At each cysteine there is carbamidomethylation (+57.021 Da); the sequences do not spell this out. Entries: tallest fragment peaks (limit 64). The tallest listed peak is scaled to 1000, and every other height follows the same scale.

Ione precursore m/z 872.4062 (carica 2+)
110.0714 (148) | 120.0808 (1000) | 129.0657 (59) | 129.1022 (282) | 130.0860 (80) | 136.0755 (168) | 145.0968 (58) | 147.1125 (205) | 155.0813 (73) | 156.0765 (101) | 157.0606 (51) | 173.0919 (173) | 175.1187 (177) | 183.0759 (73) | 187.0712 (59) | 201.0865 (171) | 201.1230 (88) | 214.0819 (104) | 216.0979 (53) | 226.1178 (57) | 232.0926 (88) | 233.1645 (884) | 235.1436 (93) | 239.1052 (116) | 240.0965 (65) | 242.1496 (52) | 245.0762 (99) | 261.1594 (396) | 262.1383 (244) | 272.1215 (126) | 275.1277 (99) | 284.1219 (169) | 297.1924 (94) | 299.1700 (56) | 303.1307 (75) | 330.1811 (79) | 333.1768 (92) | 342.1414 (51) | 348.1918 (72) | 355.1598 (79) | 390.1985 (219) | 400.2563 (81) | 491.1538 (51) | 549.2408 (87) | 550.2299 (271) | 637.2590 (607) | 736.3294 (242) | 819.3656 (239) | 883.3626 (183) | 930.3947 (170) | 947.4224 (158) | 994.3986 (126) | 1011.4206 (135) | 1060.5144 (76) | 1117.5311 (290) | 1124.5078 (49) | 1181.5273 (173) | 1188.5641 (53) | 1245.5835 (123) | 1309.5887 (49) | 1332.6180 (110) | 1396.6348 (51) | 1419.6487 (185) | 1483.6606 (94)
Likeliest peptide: FLSSGAGLQM[Oxidation]VSCGADK
Confidence: 99%
PTMs: oxidation on M10 | Molecular formula: C72H118N20O26S2 | Share of listed intensity explained: 73% | Cleavages seen: 14 of 16 | From protein: Uncharacterized protein LOC118280268 isoform X1 (LOC118280268, A0A9R0E2U8) | Taxon: Spodoptera frugiperda | Observed mass: 1742.798 Da
Assigned peaks:
mz,ion
120.0808,immonium F
129.0657,int GA
129.1022,y1-H2O
130.0860,y1-NH3
147.1125,y1
187.0712,int AD
201.1230,int LS
214.0819,int SSG-H2O
216.0979,int SGA
232.0926,int SSG
233.1645,a2
242.1496,int LQ
261.1594,b2
262.1383,y2
299.1700,int GLQ
303.1307,int SSGA
330.1811,b3-H2O
333.1768,y3
348.1918,b3
390.1985,y4
550.2299,y5
637.2590,y6
736.3294,y7
819.3656,y8-CH4SO
883.3626,y8
947.4224,y9-CH4SO
994.3986,y9-NH3
1011.4206,y9
1060.5144,y10-CH4SO
1117.5311,y11-CH4SO
1124.5078,y10
1181.5273,y11
1188.5641,y12-CH4SO
1245.5835,y13-CH4SO
1309.5887,y13
1332.6180,y14-CH4SO
1419.6487,y15-CH4SO
1483.6606,y15

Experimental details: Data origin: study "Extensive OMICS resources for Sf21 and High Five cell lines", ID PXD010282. The study's record names Spodoptera frugiperda and Trichoplusia ni. Proteolysis: trypsin. The software merged each recognised isotope cluster into one peak at charge 1.